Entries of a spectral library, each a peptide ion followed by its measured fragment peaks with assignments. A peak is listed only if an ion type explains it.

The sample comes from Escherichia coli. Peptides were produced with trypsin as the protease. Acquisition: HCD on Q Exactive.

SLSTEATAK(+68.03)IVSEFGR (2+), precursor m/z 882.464
102.055 4 "immonium E"
161.093 5 "internal ST-CO"
171.076 27 "internal ST-H2O"
173.129 90 "a2"
175.119 19 "y1"
189.087 12 "internal ST"
201.087 2 "internal EA"
201.124 64 "b2"
203.102 2 "internal TE-CO"
217.082 3 "internal SE"
231.098 16 "internal TE"
232.141 31 "y2"
268.166 3 "internal AK(+68.03)"
270.145 18 "b3-H2O"
284.124 4 "internal TEA-H2O"
288.155 17 "b3"
300.119 27 "internal STE-H2O"
302.134 11 "internal TEA"
318.129 12 "internal STE"
362.183 8 "y3-NH3"
369.213 3 "internal TAK(+68.03)"
371.194 17 "b4-H2O"
379.209 52 "y3"
389.164 8 "internal STEA"
490.239 3 "y4-H2O"
500.234 12 "b5-H2O"
508.253 24 "y4"
518.244 8 "b5"
571.270 11 "b6-H2O"
589.285 3 "b6"
595.284 87 "y5"
672.324 5 "b7-H2O"
694.352 92 "y6"
730.377 3 "y13-NH3++"
743.353 9 "b8-H2O"
807.436 87 "y7"
957.495 3 "b9"
985.541 3 "y8-H2O"
1003.558 75 "y8"
1074.597 76 "y9"
1175.642 100 "y10"
1228.663 5 "y11-H2O"
1246.683 77 "y11"
1375.722 33 "y12"
1563.814 18 "y14"
Estimated probability: 0.99

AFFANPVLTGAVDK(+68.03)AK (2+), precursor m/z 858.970
120.081 100 "immonium F"
129.102 6 "y1-H2O"
130.086 2 "y1-NH3"
147.113 7 "y1"
169.134 24 "internal PV-CO"
186.087 5 "internal AN"
191.118 37 "a2"
197.128 20 "internal PV"
200.139 2 "y2-H2O"
212.103 6 "internal NP"
215.139 4 "internal LT"
218.150 9 "y2"
219.113 81 "b2"
267.149 4 "internal FF-CO"
283.142 2 "internal ANP"
295.147 8 "internal FF"
310.211 10 "internal PVL"
311.171 7 "internal NPV"
312.156 4 "internal DK(+68.03)"
329.183 2 "internal TGAV"
333.156 26 "internal FAN"
366.181 64 "b3"
383.192 5 "internal DK(+68.03)A"
409.224 4 "a4"
414.272 28 "y3"
424.257 4 "internal NPVL"
437.218 12 "b4"
480.222 2 "internal FFAN"
523.263 2 "a5"
529.297 24 "y4"
534.235 12 "b5-NH3"
551.264 5 "b5"
583.840 6 "y11++"
628.367 14 "y5"
699.402 8 "y6"
730.354 2 "b7-NH3"
756.426 39 "y7"
839.455 2 "y8-H2O"
952.542 2 "y9-H2O"
970.556 37 "y9"
1069.628 8 "y10"
1166.678 85 "y11"
1280.729 12 "y12"
Estimated probability: 0.99

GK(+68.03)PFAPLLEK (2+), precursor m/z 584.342
120.081 10 "immonium F"
129.103 10 "y1-H2O"
147.113 9 "y1"
211.144 15 "internal PL"
217.134 32 "internal PF-CO"
237.123 37 "b2-NH3"
245.129 26 "internal PF"
254.150 57 "b2"
258.145 4 "y2-H2O"
276.157 7 "y2"
316.166 26 "internal PFA"
324.228 12 "internal PLL"
389.237 13 "y3"
413.216 8 "internal PFAP"
453.272 23 "internal PLLE"
457.771 25 "y8++"
581.368 4 "y5-H2O"
599.377 84 "y5"
639.387 19 "internal PFAPLL"
670.415 43 "y6"
817.484 23 "y7"
914.534 100 "y8"
Estimated probability: 0.99

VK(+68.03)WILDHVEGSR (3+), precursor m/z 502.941
110.072 43 "immonium H"
158.092 4 "y1-NH3"
159.092 35 "immonium W"
175.119 13 "y1"
209.141 3 "internal HV-CO"
225.101 3 "internal DH-CO"
237.134 2 "internal HV"
253.094 9 "internal DH"
272.176 100 "internal WI-CO"
279.171 16 "b2-NH3"
296.197 55 "b2"
300.171 28 "internal WI"
319.172 38 "y3"
342.675 35 "y6++"
352.161 3 "internal DHV"
355.213 42 "internal K(+68.03)W-CO"
366.176 13 "internal LDH"
383.208 24 "internal K(+68.03)W"
391.184 6 "y7-H2O++"
400.189 26 "y7++"
430.205 6 "y4-H2O"
447.725 11 "y8-H2O++"
448.216 51 "y4"
456.731 38 "y8++"
465.248 2 "b3-NH3"
482.277 10 "b3"
496.290 9 "internal K(+68.03)WI"
513.273 36 "y9++"
547.284 59 "y5"
597.800 36 "y10-NH3++"
606.313 30 "y10++"
667.319 2 "y6-NH3"
684.342 70 "y6"
704.371 12 "y11++"
799.370 54 "y7"
894.450 3 "y8-H2O"
912.453 85 "y8"
1025.536 26 "y9"
1211.615 3 "y10"
Estimated probability: 0.99

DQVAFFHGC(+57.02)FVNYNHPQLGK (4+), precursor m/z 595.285
110.072 74 "immonium H"
120.081 74 "immonium F"
129.103 27 "y1-H2O"
130.086 15 "y1-NH3"
136.076 29 "immonium Y"
147.113 24 "y1"
186.123 4 "y2-H2O"
204.134 25 "y2"
216.098 10 "a2"
226.082 13 "b2-H2O"
227.066 31 "b2-NH3"
244.093 100 "b2"
317.219 18 "y3"
339.201 15 "internal PQL"
340.199 5 "y6++"
343.163 5 "b3"
365.130 4 "internal GC(+57.02)F"
535.773 4 "y9++"
542.331 65 "y5"
557.600 5 "y14+++"
606.621 13 "y15+++"
767.360 8 "y13++"
793.433 11 "y7"
835.891 11 "y14++"
956.492 5 "y8"
1053.499 4 "y9-NH3"
1070.537 5 "y9"
Estimated probability: 0.99

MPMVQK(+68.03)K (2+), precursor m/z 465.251
101.072 4 "immonium Q"
104.053 100 "immonium M"
129.102 19 "y1-H2O"
130.086 14 "y1-NH3"
147.113 28 "y1"
201.105 52 "a2"
229.101 35 "b2"
325.188 14 "internal QK(+68.03)"
328.168 12 "internal PMV"
343.234 44 "y2"
359.175 5 "internal MVQ"
360.141 4 "b3"
399.730 69 "y6++"
424.256 5 "internal VQK(+68.03)"
453.282 27 "y3-H2O"
454.268 25 "y3-NH3"
456.227 12 "internal PMVQ"
471.292 21 "y3"
570.361 57 "y4"
652.349 7 "internal PMVQK(+68.03)"
701.401 62 "y5"
798.453 58 "y6"
Estimated probability: 0.99